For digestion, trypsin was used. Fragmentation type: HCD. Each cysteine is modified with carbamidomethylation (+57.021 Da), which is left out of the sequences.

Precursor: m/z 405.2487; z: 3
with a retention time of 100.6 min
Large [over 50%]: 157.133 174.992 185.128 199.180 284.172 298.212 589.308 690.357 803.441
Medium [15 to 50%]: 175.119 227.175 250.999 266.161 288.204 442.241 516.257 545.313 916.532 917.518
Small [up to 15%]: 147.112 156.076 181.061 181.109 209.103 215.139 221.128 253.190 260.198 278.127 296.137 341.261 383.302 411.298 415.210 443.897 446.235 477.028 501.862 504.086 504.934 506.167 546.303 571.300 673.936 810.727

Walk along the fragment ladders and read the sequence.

Given a precursor m/z of 405.2487 and a charge of 3+, the neutral mass equals 1212.724 Da.

y ladder from the C-terminus, baseline water + proton = 19.018:
y1 147.112: +128.094 = K
y2 284.172: +137.060 = H
y4 442.241: +158.069 = a mass that would fit A + S, or G + T
y5 589.308: +147.067 = F
y6 690.357: +101.049 = T
y7 803.441: +113.084 = L/I
y8 916.532: +113.091 = L/I
From the last y ion to the whole peptide (MH+): 297.20 = a gap that this step does not resolve

b series read N-terminus first; origin at a proton (1.007):
b2 185.128: +184.121 = a mass that would fit A + L/I
b3 298.212: +113.084 = L/I
b4 411.298: +113.086 = L/I

Partial sequence: (184.121 Da)LLLTF(158.069 Da)HK. I and L are not distinguished.

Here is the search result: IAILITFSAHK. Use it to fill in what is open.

184.121 Da is IA, whose residues add up to 184.121.
158.069 Da is SA, whose residues add up to 158.069.
The peptide's calculated mass is 1212.723 Da.

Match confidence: 0.99
Fragment assignments: y(1) 147.112; y(2) 284.172; y(4) 442.241; y(5) 589.308; y(6) 690.357; y(7) 803.441; y(8) 916.532; b(2) 185.128; b(3) 298.212; b(4) 411.298; y(2)-H2O 266.161; y(5)-H2O 571.300; a(2) 157.133; a(4) 383.302; internal AH-CO 181.109; internal IL-CO 199.180; internal AH 209.103; internal IT 215.139; internal IL 227.175; internal SAH-H2O 278.127; internal SAH 296.137